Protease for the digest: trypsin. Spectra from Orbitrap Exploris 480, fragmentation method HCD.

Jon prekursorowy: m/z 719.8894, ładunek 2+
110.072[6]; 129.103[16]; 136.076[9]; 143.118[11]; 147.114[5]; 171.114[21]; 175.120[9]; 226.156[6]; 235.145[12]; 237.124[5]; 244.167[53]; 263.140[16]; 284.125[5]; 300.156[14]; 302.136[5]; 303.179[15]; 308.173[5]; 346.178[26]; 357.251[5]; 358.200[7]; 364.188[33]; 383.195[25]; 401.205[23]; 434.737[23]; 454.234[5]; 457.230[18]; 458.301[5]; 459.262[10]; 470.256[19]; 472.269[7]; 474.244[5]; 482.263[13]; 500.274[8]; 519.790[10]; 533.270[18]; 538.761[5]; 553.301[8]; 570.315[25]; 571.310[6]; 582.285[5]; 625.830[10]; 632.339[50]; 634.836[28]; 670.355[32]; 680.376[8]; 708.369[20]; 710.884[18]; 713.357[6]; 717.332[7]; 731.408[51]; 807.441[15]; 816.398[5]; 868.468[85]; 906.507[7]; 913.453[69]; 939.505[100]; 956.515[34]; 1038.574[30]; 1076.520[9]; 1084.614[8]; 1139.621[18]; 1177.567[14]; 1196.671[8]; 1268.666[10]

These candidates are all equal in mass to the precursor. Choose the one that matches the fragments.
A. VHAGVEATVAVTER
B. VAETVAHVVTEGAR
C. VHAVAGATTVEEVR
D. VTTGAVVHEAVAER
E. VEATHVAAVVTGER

(B)

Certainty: near certain
Fragment annotation:
  110.072 Imm-H
  143.118 a2
  171.114 b2
  175.120 y1
  284.125 internal-AET-H2O
  300.156 b3
  302.136 internal-AET
  303.179 y3
  308.173 internal-VAH
  383.195 b4-H2O
  401.205 b4
  434.737 y8^2
  470.256 y9^2
  482.263 b5-H2O
  500.274 b5
  519.790 y10^2
  533.270 y5
  553.301 b6-H2O
  570.315 y11^2
  571.310 b6
  625.830 y12-H2O^2
  632.339 y6
  634.836 y12^2
  670.355 y13^2
  680.376 a7
  708.369 b7
  710.884 prec-H2O^2
  731.408 y7
  807.441 b8
  868.468 y8
  906.507 b9
  939.505 y9
  1038.574 y10
  1139.621 y11
  1268.666 y12
Probable second peptide in the scan: VYTYPVQDQNGR (2+), giving b2 263.140, b3 364.188, y4 474.244, y6 717.332, y7 816.398, y8 913.453, y9 1076.520, y10 1177.567